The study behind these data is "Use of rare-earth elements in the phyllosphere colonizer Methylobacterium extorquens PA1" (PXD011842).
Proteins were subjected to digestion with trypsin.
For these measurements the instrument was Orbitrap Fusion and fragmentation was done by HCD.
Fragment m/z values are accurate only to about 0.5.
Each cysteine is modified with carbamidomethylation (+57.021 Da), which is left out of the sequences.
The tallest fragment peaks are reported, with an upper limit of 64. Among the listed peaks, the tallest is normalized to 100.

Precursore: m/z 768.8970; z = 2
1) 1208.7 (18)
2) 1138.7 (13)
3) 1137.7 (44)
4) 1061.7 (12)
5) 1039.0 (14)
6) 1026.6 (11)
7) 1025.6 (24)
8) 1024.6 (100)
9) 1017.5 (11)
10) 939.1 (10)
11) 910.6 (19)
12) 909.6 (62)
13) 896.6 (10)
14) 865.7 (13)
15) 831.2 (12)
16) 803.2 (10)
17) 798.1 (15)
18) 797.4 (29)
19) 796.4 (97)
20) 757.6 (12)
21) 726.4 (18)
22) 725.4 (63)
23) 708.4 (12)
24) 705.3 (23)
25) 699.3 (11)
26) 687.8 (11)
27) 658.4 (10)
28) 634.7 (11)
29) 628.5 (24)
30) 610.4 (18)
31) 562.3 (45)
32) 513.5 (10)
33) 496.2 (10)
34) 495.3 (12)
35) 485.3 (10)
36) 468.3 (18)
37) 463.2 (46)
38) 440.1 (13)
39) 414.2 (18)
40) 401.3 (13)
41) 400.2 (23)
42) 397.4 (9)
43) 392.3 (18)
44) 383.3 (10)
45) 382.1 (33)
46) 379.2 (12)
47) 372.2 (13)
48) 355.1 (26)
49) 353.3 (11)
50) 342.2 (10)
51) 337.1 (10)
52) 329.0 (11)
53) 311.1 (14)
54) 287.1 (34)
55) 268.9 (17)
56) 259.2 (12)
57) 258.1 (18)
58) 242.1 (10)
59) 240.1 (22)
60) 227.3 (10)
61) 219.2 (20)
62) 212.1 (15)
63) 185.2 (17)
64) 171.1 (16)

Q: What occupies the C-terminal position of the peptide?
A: Arginine, i.e. R.

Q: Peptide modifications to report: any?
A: No modification to report.

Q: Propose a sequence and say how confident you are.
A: LGSAALDLAYVACGR, probability 99%

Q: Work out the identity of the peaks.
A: {"b2": 171.1, "b3-H2O": 240.1, "b3": 258.1, "a5": 372.2, "b5-H2O": 382.1, "b5-H2O iso1": 383.3, "y3": 392.3, "b5": 400.2, "y4": 463.2, "a6": 485.3, "b6-H2O": 495.3, "b6": 513.5, "y5": 562.3, "b7-H2O": 610.4, "b7": 628.5, "y6-NH3": 708.4, "y6": 725.4, "y6 iso1": 726.4, "y7": 796.4, "y7 iso1": 797.4, "y8": 909.6, "y8 iso1": 910.6, "y9": 1024.6, "y9 iso1": 1025.6, "y10": 1137.7, "y10 iso1": 1138.7, "y11": 1208.7}

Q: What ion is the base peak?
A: The peak at m/z 1024.6 is the ion y9, which here means the last 9 residues (DLAYVACGR), charge 1+.

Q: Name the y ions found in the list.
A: y3, y4, y5, y6, y7, y8, y9, y10 and y11.